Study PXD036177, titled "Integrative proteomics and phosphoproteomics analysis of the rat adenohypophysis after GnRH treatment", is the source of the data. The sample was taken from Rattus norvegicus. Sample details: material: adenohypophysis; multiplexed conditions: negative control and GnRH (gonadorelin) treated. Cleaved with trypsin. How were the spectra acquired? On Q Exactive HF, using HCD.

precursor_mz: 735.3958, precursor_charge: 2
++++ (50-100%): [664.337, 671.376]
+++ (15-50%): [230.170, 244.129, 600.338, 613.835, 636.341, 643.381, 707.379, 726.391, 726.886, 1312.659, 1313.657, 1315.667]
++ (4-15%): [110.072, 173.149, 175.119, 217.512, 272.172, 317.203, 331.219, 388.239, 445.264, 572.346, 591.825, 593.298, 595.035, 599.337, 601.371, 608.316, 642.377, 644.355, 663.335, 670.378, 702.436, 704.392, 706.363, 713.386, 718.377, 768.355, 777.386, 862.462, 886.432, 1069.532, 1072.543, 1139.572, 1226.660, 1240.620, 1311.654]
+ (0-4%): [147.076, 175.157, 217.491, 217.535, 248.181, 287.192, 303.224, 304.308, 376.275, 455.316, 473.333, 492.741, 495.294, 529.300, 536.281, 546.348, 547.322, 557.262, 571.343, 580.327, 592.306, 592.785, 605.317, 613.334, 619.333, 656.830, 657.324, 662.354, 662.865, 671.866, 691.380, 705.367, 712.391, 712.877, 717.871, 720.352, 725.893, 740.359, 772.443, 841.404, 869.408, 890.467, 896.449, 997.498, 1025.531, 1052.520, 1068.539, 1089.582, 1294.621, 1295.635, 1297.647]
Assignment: (tmt)-TNYC(cam)TK(tmt)PQ (0.99)
Mods: a TMT 6/10/11-plex tag on the N-terminus, carbamidomethylation on C4 and a TMT 6/10/11-plex tag on K6 | Elemental formula: C58[13C]8H106N14[15N]2O19S | Protein match: Thyrotropin subunit beta (Tshb, P04652) | Species: Rattus norvegicus | Measured neutral mass: 1468.777 Da | Specificity: one end was not made by the enzyme | Order not fixed by the main ion series: none
Ions assigned: {"147.076": "y1", "230.170": "cleaved tag", "244.129": "y2", "303.224": "a1", "331.219": "b1", "445.264": "b2", "580.327": "a3", "605.317": "b6-NH3++", "613.835": "b6++", "662.354": "b7++", "702.436": "y4", "726.391": "prec-H2O++", "726.886": "prec-NH3++", "740.359": "a4", "768.355": "b4", "841.404": "a5", "862.462": "y5", "869.408": "b5", "1025.531": "y6", "1139.572": "y7", "1226.660": "b6"}